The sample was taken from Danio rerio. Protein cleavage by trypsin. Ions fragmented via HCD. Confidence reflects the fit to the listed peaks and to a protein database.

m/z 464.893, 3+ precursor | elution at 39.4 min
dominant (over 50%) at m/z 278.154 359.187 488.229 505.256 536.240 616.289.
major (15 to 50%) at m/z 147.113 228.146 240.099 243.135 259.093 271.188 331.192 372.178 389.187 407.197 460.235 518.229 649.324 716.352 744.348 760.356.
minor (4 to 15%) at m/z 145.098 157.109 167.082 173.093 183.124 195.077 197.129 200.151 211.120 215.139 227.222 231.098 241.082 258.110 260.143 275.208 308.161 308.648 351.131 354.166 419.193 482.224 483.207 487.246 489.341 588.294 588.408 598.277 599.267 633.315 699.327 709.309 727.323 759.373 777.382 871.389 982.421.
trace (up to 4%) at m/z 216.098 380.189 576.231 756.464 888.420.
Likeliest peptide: RAMEQQLEEMK 99%
Theoretical neutral mass: 1391.6537 Da | Intensity explained: 79% | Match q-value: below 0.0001 | Protein match: Myosin-9 isoform X1 (myh9b, A0AC58J082) | Precursor neutral mass: 1391.657 Da | Order taken from the database: R1-A2
Assignments:
b4: 488.229
b3: 359.187
b5: 616.289
y2: 278.154
y4: 536.240
y5: 649.324
y1: 147.113
a3: 331.192
a4: 460.235
b2: 228.146
y3-H2O: 389.187
internal-EQ-H2O: 240.099
b6: 744.348
y4-H2O: 518.229
y6-NH3: 760.356
internal-EE: 259.093
y3: 407.197
internal-LEE: 372.178
internal-LE: 243.135
a6: 716.352
b5-H2O: 598.277
internal-EE-H2O: 241.082
a5: 588.294
y6: 777.382
a2: 200.151
b6-NH3: 727.323
internal-LE-CO: 215.139
internal-LEE-H2O: 354.166
y6-H2O: 759.373
b2-NH3: 211.120
y2-H2O: 260.143
b5^2+: 308.648
internal-EE-CO: 231.098
b5-NH3: 599.267
internal-EQ: 258.110
y6-H2O^2+: 380.189
y7-NH3: 888.420